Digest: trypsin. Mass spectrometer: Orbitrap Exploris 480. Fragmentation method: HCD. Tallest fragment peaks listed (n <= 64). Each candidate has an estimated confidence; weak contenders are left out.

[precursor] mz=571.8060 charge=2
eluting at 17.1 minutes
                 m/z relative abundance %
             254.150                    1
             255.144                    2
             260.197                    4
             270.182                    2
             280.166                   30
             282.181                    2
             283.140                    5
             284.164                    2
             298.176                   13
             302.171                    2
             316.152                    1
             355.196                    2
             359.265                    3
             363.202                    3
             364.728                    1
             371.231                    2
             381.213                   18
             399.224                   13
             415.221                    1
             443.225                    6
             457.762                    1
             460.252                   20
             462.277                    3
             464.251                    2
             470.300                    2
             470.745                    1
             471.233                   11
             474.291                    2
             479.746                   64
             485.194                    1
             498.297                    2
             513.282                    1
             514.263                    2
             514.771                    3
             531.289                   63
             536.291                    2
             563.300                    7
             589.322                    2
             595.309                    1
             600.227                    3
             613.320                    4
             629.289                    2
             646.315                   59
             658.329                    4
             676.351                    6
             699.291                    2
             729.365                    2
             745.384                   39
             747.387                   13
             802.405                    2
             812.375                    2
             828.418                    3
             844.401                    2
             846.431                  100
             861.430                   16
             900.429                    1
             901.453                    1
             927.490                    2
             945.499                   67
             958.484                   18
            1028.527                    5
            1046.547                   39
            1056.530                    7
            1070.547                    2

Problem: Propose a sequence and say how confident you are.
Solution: ALPNASDDVLK - 0.99

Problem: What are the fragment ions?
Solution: 260.197 -> y2; 282.181 -> b3; 283.140 -> int PNA; 359.265 -> y3; 470.745 -> y9-18(2+); 471.233 -> y9-17(2+); 474.291 -> y4; 479.746 -> y9(2+); 536.291 -> y10(2+); 589.322 -> y5; 600.227 -> int PNASDD; 676.351 -> y6; 747.387 -> y7; 844.401 -> y8-17; 861.430 -> y8; 958.484 -> y9

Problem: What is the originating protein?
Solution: Uncharacterized protein (MXAN_6152, Q1CZ90), residues 261 to 271.

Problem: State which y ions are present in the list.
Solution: y2, y3, y4, y5, y6, y7, y8, y9 and y10.

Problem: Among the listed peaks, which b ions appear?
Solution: b3.